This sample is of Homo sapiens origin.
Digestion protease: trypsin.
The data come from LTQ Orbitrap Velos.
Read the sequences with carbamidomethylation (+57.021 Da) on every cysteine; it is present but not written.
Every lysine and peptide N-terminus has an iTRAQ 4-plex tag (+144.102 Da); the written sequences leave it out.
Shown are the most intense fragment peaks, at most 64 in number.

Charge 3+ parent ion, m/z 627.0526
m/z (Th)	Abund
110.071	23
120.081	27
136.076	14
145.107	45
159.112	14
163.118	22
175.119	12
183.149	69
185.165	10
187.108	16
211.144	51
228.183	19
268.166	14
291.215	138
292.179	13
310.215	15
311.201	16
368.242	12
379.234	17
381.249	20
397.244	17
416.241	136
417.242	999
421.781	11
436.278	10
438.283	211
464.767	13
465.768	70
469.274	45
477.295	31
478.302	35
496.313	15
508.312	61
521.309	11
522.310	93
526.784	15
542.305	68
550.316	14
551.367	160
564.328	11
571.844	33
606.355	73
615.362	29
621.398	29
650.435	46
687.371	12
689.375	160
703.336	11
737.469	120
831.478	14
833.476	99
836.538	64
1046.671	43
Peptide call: FGKPDPIVSVIFK (very strong, 99%)
Precursor error: +0.8 ppm; Explained intensity: 76%; Observed mass: 1878.136 Da
Annotated peaks:
| m/z | ion |
|---|---|
| 120.081 | F immonium |
| 159.112 | internal VS-CO |
| 183.149 | internal PI-CO |
| 187.108 | internal VS |
| 211.144 | internal PI |
| 291.215 | y1 |
| 292.179 | b1 |
| 310.215 | internal PIV |
| 311.201 | b3^2 |
| 397.244 | internal PIVS |
| 417.242 | b5^2 |
| 438.283 | y2 |
| 465.768 | b6^2 |
| 496.313 | internal PIVSV |
| 522.310 | b7^2 |
| 542.305 | internal GKPD |
| 551.367 | y3 |
| 571.844 | b8^2 |
| 606.355 | b9-H2O^2 |
| 615.362 | b9^2 |
| 621.398 | b3 |
| 650.435 | y4 |
| 737.469 | y5 |
| 833.476 | b5 |
| 836.538 | y6 |
| 1046.671 | y8 |